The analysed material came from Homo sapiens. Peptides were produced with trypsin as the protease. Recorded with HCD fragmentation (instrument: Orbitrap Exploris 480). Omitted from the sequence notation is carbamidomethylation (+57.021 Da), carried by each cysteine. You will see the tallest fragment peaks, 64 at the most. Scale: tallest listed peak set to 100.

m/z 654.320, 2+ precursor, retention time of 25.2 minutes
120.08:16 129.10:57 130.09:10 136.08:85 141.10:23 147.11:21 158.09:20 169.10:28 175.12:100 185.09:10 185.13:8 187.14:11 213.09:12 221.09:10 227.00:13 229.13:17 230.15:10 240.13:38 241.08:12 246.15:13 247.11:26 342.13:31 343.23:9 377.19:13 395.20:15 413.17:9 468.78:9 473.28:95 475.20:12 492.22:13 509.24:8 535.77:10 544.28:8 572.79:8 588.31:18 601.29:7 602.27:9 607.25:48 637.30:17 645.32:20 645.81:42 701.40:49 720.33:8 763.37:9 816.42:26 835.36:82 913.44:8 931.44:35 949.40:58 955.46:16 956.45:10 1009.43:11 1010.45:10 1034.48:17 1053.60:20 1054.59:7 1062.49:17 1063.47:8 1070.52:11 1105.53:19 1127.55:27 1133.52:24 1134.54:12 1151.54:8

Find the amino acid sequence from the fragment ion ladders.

With a charge of 2+, the precursor at m/z 654.320 amounts to 1306.625 Da as a neutral molecule.

y-ion ladder, read starting at the C-terminus, from H2O plus a proton (19.018):
y1 175.12: +156.10 = R
y2 246.15: +71.03 = A
y4 473.28: +227.13 = a gap that may be A + R, or L/I + N, or Q + V (this step gives no order)
y5 588.31: +115.03 = D
y6 701.40: +113.09 = L/I
y7 816.42: +115.02 = D
y8 931.44: +115.02 = D
Whole peptide (MH+) minus the last y ion: 376.19 = a gap, not read here

b series, read from the N-terminus, starting from a proton (1.007):
b2 221.09: +220.08 = a gap that may be G + Y (this step gives no order)
b3 377.19: +156.10 = R
b4 492.22: +115.03 = D
b5 607.25: +115.03 = D
b6 720.33: +113.08 = L/I
b7 835.36: +115.03 = D
b8 949.40: +114.04 = N
b9 1062.49: +113.09 = L/I
b10 1133.52: +71.03 = A
Taking water and the last b ion from MH+ leaves 156.10 = R

Putting the steps together: [220.08 Da]RDDLDNLAR. This is not a full sequence. Mass does not tell L from I, so L stands for either.

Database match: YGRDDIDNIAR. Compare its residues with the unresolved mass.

YG accounts for the 220.08 gap (calc. 220.085).
Whole peptide: calculated 1306.627 Da, measured 1306.625.

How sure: firm
Peaks accounted for:
175.12 y1 +R
246.15 y2 +A
473.28 y4 +NI
588.31 y5 +D
701.40 y6 +I
816.42 y7 +D
931.44 y8 +D
544.28 y9^2+ +R
572.79 y10^2+ +G
221.09 b2 +YG
377.19 b3 +R
492.22 b4 +D
607.25 b5 +D
720.33 b6 +I
835.36 b7 +D
949.40 b8 +N
475.20 b8^2+
1062.49 b9 +I
1133.52 b10 +A
158.09 y1-NH3
229.13 y2-NH3
913.44 y8-H2O
1070.52 y9-NH3
535.77 y9-NH3^2+
1127.55 y10-NH3
1034.48 a9
1105.53 a10
645.32 p-H2O^2+
645.81 p-NH3^2+
185.13 IA internal
136.08 Imm-Y